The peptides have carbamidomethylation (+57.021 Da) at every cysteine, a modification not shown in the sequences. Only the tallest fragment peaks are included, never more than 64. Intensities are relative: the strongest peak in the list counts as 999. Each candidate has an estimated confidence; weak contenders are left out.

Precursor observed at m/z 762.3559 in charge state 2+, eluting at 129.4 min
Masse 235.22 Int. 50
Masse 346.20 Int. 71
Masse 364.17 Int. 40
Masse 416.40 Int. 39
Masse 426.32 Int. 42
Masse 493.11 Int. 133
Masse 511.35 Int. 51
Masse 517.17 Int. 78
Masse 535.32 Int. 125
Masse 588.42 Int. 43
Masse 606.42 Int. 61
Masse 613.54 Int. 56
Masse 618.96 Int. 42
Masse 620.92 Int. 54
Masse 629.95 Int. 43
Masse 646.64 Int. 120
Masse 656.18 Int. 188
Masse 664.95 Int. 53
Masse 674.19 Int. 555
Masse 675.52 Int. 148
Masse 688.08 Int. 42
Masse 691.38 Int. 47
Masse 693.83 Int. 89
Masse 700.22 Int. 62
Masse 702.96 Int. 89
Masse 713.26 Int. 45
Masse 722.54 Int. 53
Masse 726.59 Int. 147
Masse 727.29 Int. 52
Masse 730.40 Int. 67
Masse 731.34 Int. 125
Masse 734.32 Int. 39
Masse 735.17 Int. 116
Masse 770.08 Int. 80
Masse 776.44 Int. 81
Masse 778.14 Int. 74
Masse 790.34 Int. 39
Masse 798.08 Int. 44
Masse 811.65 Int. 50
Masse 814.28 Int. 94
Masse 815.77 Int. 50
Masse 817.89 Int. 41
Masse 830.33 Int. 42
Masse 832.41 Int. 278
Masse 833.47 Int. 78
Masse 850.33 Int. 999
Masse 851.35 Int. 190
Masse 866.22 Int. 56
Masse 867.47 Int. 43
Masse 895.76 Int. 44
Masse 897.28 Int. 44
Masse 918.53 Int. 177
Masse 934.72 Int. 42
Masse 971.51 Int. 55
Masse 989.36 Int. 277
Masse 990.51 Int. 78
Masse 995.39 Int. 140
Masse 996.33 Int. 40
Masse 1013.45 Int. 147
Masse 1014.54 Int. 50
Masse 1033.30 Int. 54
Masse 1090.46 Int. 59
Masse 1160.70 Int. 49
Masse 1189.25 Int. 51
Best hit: DFTFYPFATVNTT
P(correct): 99%
Backbone bonds with an ion: 6 of 12
Protein: Presequence protease, mitochondrial (cym1, O42908)
Precursor neutral mass: 1522.697 Da
What each peak is:
535.32 y5
850.33 y8
1013.45 y9
364.17 b3
674.19 b5
918.53 b7
989.36 b8
1090.46 b9
517.17 y5-18
832.41 y8-18
995.39 y9-18
346.20 b3-18
493.11 b4-18
656.18 b5-18
833.47 y8-18+i
851.35 y8+i
990.51 b8+i
1014.54 y9+i

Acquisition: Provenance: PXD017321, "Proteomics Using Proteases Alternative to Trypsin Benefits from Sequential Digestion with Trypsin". Sample species: Schizosaccharomyces pombe OY26. Sample details: strain: oy26; material: whole cell lysate; extract: in-gel digest with AspN. The digest was prepared with Asp-N. Spectra from LTQ Orbitrap Elite, fragmentation method CID. Expect fragment mass errors of up to 0.5 m/z.